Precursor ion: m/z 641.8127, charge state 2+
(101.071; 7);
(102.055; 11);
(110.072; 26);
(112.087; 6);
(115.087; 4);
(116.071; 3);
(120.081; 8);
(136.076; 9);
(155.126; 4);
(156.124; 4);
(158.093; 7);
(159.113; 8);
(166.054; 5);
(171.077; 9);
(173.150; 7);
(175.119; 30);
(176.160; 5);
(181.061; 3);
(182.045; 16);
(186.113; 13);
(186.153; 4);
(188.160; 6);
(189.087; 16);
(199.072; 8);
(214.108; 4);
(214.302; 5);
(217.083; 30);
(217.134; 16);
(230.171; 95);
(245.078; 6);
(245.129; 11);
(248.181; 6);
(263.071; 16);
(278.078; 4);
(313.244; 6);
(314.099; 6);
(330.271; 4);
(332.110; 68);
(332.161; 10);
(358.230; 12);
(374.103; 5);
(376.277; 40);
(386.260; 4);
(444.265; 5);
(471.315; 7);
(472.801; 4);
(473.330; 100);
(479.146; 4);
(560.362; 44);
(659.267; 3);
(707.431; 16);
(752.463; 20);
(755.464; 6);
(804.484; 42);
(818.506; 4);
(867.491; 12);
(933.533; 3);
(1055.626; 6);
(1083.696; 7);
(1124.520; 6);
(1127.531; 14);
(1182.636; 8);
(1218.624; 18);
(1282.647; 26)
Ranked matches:
* SEDM(ox)PFSPK(tmt) | 0.99
Modifications: oxidation on M4 and a TMT 6/10/11-plex tag on K9
Theoretical neutral mass: 1281.6114 Da
Precursor error: -0.4 ppm
Cleavages seen: 7 of 8
Precursor neutral mass: 1281.611 Da
Interpreted peaks: 376.28 = y1, 473.33 = y2, 560.36 = y3, 707.43 = y4, 804.48 = y5, 217.08 = b2, 332.11 = b3, 479.15 = b4, 199.07 = b2-H2O, 314.10 = b3-H2O, 659.27 = b6-CH4SO, 189.09 = a2, 217.13 = int PF-CO, 245.08 = int ED, 245.13 = int PF, 263.07 = int DM(ox), 332.16 = int PFS, 102.06 = imm(E), 120.08 = imm(F), 230.17 = tag ion

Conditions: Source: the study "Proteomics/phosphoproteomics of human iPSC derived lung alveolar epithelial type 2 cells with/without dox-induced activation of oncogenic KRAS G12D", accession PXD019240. In terms of species, the sample is from Homo sapiens. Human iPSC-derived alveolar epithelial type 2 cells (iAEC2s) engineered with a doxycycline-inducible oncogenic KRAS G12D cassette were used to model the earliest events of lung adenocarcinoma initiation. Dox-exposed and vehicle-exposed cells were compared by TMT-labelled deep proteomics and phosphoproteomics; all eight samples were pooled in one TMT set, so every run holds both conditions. Experimental condition: strain: iPSC line with NKX2-1 GFP and SFTPC tdTomato reporters; material: iPSC-derived alveolar epithelial type 2 cells; genotype: doxycycline-inducible KRAS G12D in AAVS1; extract: whole proteome; tmt mix: doxycycline vs vehicle. Peptides were produced with trypsin as the protease. Data were collected on Q Exactive HF-X. Processing: isotope clusters collapsed and converted to charge 1; other peaks left as measured.